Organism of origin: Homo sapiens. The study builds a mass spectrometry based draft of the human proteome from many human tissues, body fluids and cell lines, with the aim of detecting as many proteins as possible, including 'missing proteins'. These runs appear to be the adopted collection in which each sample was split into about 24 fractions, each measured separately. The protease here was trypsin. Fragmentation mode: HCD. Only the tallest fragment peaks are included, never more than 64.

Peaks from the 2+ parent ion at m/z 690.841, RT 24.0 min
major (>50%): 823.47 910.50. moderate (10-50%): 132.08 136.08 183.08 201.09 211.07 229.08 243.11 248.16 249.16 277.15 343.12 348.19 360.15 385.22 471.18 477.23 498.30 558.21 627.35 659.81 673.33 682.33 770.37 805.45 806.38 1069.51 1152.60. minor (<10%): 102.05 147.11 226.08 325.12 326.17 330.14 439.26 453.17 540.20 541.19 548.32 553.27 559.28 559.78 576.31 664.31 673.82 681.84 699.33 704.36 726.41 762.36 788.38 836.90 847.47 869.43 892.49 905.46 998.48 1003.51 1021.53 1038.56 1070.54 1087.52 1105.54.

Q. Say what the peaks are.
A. 147.11 [y1 +K], 248.16 [y2 +T], 385.22 [y3 +H], 498.30 [y4 +L], 627.35 [y5 +E], 726.41 [y6 +V], 823.47 [y7 +P], 910.50 [y8 +S], 1038.56 [y9 +Q], 1152.60 [y10 +N], 229.08 [b2 +(+42.01)-GE], 343.12 [b3 +N], 471.18 [b4 +Q], 558.21 [b5 +S], 805.45 [y7-H2O], 892.49 [y8-H2O], 1021.53 [y9-NH3], 211.07 [b2-H2O], 325.12 [b3-H2O], 453.17 [b4-H2O], 540.20 [b5-H2O], 541.19 [b5-NH3], 201.09 [a2], 681.84 [p-H2O++], 682.33 [p-NH3++], 243.11 [internal NQ], 326.17 [internal PVE], 330.14 [internal NQS], 439.26 [internal PVEL], 576.31 [internal PVELH], 102.05 [imm. E]

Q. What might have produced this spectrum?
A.
* (+42.01)-GENQSPVELHTK (confidence 99%)